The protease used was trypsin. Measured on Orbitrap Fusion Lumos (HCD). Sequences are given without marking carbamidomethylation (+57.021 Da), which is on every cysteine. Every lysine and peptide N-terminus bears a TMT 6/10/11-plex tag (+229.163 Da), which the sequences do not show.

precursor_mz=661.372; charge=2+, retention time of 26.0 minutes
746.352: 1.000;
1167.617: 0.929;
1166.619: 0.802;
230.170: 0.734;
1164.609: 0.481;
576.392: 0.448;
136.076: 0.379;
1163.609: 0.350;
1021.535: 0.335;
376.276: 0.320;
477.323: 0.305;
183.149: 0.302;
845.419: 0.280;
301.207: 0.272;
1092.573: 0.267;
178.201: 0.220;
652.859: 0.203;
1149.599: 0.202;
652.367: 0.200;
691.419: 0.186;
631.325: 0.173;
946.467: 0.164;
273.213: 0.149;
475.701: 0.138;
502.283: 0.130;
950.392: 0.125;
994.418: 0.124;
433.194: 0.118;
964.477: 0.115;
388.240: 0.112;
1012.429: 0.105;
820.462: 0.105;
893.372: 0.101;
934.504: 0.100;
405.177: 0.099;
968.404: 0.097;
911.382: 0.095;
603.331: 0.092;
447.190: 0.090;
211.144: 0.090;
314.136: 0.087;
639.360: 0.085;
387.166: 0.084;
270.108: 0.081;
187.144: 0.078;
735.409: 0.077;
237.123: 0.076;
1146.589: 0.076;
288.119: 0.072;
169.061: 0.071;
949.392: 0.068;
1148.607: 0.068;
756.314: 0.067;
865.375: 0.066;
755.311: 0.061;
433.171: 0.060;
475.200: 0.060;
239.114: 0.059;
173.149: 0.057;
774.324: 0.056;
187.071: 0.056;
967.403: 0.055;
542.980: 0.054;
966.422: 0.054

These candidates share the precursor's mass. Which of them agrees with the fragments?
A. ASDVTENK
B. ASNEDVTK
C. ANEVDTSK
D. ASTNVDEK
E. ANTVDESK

Candidate B, ASNEDVTK. How many b and y ions match? 6 for A, 14 for B, 4 for C, 7 for D and 4 for E.

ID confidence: very strong
Identified fragments: 376.276: y1 | 477.323: y2 | 576.392: y3 | 691.419: y4 | 820.462: y5 | 934.504: y6 | 1021.535: y7 | 301.207: b1 | 388.240: b2 | 502.283: b3 | 631.325: b4 | 746.352: b5 | 845.419: b6 | 946.467: b7 | 273.213: a1 | 603.331: a4 | 652.367: precursor-H2O++ | 652.859: precursor-NH3++ | 230.170: intact tag